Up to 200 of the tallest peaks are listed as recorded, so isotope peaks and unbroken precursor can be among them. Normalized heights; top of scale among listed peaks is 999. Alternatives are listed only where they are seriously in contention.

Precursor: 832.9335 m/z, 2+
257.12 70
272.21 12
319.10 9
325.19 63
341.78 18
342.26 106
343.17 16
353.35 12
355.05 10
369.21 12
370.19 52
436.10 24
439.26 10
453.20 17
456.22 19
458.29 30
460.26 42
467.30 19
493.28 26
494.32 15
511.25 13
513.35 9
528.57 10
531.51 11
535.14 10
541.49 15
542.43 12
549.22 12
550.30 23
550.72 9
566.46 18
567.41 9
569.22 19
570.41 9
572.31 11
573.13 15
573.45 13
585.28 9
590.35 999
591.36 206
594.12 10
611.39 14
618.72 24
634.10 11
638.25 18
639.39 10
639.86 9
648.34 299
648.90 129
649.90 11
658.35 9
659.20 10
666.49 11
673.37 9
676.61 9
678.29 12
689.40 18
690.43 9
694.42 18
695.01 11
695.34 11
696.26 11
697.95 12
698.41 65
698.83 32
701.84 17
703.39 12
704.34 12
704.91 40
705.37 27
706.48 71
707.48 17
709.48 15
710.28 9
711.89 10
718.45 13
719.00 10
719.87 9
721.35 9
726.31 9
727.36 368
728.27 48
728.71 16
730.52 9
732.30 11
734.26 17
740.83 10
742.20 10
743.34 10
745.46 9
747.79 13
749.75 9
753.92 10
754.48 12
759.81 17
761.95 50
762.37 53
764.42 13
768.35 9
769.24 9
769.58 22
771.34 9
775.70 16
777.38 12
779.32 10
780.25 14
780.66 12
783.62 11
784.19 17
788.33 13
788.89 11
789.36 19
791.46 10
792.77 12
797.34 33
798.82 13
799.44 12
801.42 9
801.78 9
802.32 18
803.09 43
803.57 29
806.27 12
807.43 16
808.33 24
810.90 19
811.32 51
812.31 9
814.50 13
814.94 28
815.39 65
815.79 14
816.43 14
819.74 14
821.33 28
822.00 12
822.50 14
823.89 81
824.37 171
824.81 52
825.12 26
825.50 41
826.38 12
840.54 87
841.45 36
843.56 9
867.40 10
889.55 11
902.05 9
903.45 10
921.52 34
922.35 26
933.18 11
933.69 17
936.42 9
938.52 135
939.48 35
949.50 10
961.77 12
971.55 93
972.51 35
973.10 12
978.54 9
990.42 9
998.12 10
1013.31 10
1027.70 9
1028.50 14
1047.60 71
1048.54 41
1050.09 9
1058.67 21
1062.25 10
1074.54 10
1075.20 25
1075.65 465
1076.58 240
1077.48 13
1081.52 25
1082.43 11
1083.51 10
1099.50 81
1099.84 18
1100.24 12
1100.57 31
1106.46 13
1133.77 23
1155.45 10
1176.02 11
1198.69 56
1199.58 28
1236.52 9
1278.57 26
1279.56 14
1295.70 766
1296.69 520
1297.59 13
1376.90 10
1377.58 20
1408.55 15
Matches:
- AANIPVQMLHPGFNR - 99%
Modifications: none; Share of listed intensity explained: 64%; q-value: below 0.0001; Observed mass: 1663.852 Da; Order not shown by the fragments: G12-R15
Peaks accounted for: 493.28 = y4, 590.35 = y5, 727.36 = y6, 840.54 = y7, 971.55 = y8, 1099.50 = y9, 550.30 = y9^2+, 1198.69 = y10, 1295.70 = y11, 648.34 = y11^2+, 704.91 = y12^2+, 761.95 = y13^2+, 257.12 = b3, 370.19 = b4, 825.50 = b8, 938.52 = b9, 1075.65 = b10, 1081.52 = y9-H2O, 808.33 = b8-NH3, 921.52 = b9-NH3, 1058.67 = b10-NH3, 342.26 = a4, 1047.60 = a10, 823.89 = prec-H2O^2+, 591.36 = y5 isotope, 728.27 = y6 isotope, 826.38 = b8 isotope, 841.45 = y7 isotope, 939.48 = b9 isotope, 972.51 = y8 isotope, 1076.58 = b10 isotope, 1082.43 = y9-H2O isotope, 1199.58 = y10 isotope, 1296.69 = y11 isotope

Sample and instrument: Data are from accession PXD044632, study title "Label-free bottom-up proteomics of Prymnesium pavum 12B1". Organism: Prymnesium parvum. Sample details: strain: 12B1; material: lyophilized cell pellet; extract: tryptic peptides (urea/SDS lysate). The protease used was trypsin. Instrument and fragmentation method: Orbitrap Fusion, CID. Low-resolution MS/MS; allow 0.5 m/z on fragment masses.